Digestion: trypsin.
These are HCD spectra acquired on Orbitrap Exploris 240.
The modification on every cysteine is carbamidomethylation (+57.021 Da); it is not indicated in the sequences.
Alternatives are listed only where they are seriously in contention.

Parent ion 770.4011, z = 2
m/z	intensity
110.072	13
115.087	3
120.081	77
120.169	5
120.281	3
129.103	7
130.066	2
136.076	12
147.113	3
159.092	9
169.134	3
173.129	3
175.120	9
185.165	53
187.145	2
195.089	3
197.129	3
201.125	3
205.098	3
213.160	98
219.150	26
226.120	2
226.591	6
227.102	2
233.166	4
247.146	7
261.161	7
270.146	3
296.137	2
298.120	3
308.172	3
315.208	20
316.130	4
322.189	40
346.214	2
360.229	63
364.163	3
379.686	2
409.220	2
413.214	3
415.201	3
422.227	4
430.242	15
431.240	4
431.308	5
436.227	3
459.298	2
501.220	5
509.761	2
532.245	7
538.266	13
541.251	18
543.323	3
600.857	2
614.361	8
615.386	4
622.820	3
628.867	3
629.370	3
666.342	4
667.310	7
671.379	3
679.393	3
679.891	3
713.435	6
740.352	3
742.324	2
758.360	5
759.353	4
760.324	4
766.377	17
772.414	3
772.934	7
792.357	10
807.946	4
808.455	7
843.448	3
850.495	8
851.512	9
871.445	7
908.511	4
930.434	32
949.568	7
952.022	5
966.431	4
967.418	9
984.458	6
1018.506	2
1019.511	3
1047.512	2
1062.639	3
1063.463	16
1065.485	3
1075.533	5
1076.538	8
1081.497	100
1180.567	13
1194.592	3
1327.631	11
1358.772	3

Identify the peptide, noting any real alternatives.
VLFVPW(diox)VETDFR
How sure: high, 90%
Other possibilities: none found

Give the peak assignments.
y1 175.120 | y2 322.189 | y4 538.266 | y5 667.310 | y6 766.377 | y7 984.458 | y8 1081.497 | y8^2 541.251 | y9 1180.567 | y10 1327.631 | b2 213.160 | b3 360.229 | b4 459.298 | y7-H2O 966.431 | y7-NH3 967.418 | y8-H2O^2 532.245 | a2 185.165 | int. VP-CO 169.134 | int. VP 197.129 | int. FV-CO 219.150 | int. LF-CO 233.166 | int. FV 247.146 | int. LF 261.161 | int. PW(diox) 316.130 | int. VPW(diox) 415.201 | imm F 120.081 | imm W 159.092

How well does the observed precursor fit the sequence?
The theoretical value, m/z 770.3957, yields a relative error of +7.0 ppm.

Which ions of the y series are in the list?
y1, y2, y4, y5, y6, y7, y8, y9 and y10.

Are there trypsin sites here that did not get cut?
None present.

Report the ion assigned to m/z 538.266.
The ion y4 gives the peak at m/z 538.266; it corresponds to the last 4 residues (TDFR), charge 1+.